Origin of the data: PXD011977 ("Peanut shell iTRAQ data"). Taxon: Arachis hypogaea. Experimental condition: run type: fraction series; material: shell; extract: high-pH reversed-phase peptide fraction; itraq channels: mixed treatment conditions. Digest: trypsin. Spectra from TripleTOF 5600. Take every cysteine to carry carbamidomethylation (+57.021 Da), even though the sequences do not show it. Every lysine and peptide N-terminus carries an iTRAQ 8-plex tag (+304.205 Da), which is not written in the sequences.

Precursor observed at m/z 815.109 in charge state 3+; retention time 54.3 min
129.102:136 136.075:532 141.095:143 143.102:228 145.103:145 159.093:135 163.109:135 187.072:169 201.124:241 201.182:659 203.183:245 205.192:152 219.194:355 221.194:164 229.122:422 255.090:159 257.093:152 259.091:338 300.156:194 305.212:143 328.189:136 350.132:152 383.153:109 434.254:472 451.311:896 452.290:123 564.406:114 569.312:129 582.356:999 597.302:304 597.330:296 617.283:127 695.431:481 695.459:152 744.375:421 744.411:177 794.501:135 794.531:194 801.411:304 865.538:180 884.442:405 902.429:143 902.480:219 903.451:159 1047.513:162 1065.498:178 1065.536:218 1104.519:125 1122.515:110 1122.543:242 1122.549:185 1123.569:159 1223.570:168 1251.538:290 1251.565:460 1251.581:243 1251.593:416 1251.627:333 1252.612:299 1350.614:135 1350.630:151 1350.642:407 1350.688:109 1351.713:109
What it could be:
1. EYFGTYGEVVEAVIMK: 99%
Modifications: only the fixed ones; Calculated monoisotopic mass: 2442.2966 Da; Share of listed intensity explained: 45%; Cleavages seen: 13 of 15; Precursor neutral mass: 2442.305 Da; Residues whose order the peaks leave open: T5-Y6, V10-E11
Assigned peaks: imm(Y) (136.075), int(GE) (187.072), int(VEA) (300.156), whole tag (305.212), int(YGE) (350.132), b1 (434.254), y1 (451.311), a2 (569.312), y2 (582.356), b2 (597.330), y3 (695.431), b3 (744.375), y4 (794.501), b4 (801.411), y5 (865.538), b5-H2O (884.442), b6-H2O (1047.513), b6 (1065.536), b7-H2O (1104.519), b7 (1122.543), b8 (1251.581), b9 (1350.642)